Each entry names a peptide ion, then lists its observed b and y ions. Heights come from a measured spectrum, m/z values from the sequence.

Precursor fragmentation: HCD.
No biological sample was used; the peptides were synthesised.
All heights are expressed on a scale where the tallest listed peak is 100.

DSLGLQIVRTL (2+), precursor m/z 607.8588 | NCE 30
{132.102, 3} y(1); {203.066, 18} b(2); {233.150, 9} y(2); {316.150, 10} b(3); {365.235, 4} y(6)(2+); {373.172, 44} b(4); {389.251, 40} y(3); {421.777, 2} y(7)(2+)
{486.256, 10} b(5); {488.319, 43} y(4); {506.829, 4} y(9)(2+); {601.403, 51} y(5); {614.314, 5} b(6); {727.398, 7} b(7); {729.462, 100} y(6); {842.546, 20} y(7)
{899.567, 94} y(8); {982.568, 7} b(9); {1012.651, 8} y(9)

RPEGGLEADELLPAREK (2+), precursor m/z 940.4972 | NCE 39
{147.113, 11} y(1); {254.161, 37} b(2); {276.155, 6} y(2); {383.204, 19} b(3); {432.257, 8} y(3); {463.222, 8} b(9)(2+); {497.247, 8} b(5); {600.346, 40} y(5)
{610.331, 6} b(6); {713.430, 10} y(6); {739.373, 23} b(7); {810.410, 16} b(8); {826.515, 25} y(7); {867.444, 19} b(16)(2+); {925.437, 100} b(9); {955.557, 65} y(8)
{1054.480, 56} b(10); {1070.584, 6} y(9); {1141.621, 22} y(10); {1167.564, 24} b(11); {1270.664, 7} y(11); {1280.648, 27} b(12); {1497.791, 15} y(14); {1626.833, 6} y(15)
{1723.886, 13} y(16)

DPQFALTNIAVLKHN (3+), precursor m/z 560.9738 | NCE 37
{133.061, 9} y(1); {213.087, 13} b(2); {256.153, 1} y(4)(2+); {270.120, 100} y(2); {305.687, 6} y(5)(2+); {341.146, 24} b(3); {341.206, 5} y(6)(2+); {397.748, 2} y(7)(2+)
{398.215, 28} y(3); {454.769, 3} y(8)(2+); {488.214, 15} b(4); {505.293, 7} y(9)(2+); {511.299, 34} y(4); {559.251, 29} b(5); {561.835, 4} y(10)(2+); {597.354, 4} y(11)(2+)
{610.367, 32} y(5); {670.888, 2} y(12)(2+); {672.335, 18} b(6); {681.404, 48} y(6); {773.383, 7} b(7); {794.488, 8} y(7); {887.426, 6} b(8); {908.531, 7} y(8)
{1000.510, 1} b(9); {1009.579, 7} y(9); {1122.663, 2} y(10); {1193.700, 1} y(11)

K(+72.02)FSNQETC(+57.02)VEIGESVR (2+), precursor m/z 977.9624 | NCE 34
{175.119, 46} y(1); {274.187, 11} y(2); {348.192, 67} b(2); {361.219, 42} y(3); {435.224, 48} b(3); {490.262, 13} y(4); {547.283, 100} y(5); {549.267, 15} b(4)
{660.367, 67} y(6); {677.325, 12} b(5); {789.410, 82} y(7); {806.368, 7} b(6); {888.479, 44} y(8); {907.416, 6} b(7)

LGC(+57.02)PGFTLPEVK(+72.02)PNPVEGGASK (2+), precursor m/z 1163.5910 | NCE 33
{147.113, 5} y(1); {362.203, 7} y(4); {419.225, 20} y(5); {548.267, 17} y(6); {744.389, 38} y(8); {858.432, 6} y(9); {955.484, 74} y(10); {1155.600, 20} y(11)
{1480.764, 100} y(14); {1593.848, 9} y(15); {1694.896, 10} y(16)

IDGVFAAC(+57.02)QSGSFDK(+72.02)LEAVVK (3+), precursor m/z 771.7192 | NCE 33
{147.113, 100} y(1); {173.128, 78} y(3)(2+); {229.118, 52} b(2); {246.181, 59} y(2); {286.140, 73} b(3); {345.250, 31} y(3); {385.208, 30} b(4); {416.287, 62} y(4)
{532.277, 13} b(5); {545.329, 48} y(5); {603.314, 17} b(6); {658.413, 75} y(6); {674.351, 21} b(7); {858.529, 38} y(7); {973.556, 58} y(8); {1120.625, 39} y(9)
{1207.657, 22} y(10); {1264.678, 43} y(11); {1351.710, 42} y(12)